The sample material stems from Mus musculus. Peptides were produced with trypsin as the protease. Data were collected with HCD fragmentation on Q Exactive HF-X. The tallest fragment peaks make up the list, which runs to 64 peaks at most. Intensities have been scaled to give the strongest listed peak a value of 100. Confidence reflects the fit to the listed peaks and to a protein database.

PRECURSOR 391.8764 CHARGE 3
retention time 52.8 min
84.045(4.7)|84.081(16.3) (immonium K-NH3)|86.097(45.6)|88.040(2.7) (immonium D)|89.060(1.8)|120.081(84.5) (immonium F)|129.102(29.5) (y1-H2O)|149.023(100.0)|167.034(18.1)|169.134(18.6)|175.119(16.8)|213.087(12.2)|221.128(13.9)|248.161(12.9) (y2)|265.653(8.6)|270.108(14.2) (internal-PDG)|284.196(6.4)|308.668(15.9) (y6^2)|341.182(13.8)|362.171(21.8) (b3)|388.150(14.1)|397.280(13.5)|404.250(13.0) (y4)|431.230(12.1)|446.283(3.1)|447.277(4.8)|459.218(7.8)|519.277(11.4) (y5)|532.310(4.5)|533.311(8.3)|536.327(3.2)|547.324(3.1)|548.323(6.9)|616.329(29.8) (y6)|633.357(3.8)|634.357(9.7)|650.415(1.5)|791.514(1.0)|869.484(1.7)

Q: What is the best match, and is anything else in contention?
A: VFDPVPDGVTK
Conf.: 99%

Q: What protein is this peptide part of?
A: ATP-dependent RNA helicase A (Dhx9, O70133), residues 700 to 710.

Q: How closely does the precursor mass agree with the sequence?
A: Calculation gives m/z 391.8765, hence an error of -0.3 ppm.

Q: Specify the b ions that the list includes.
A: b3.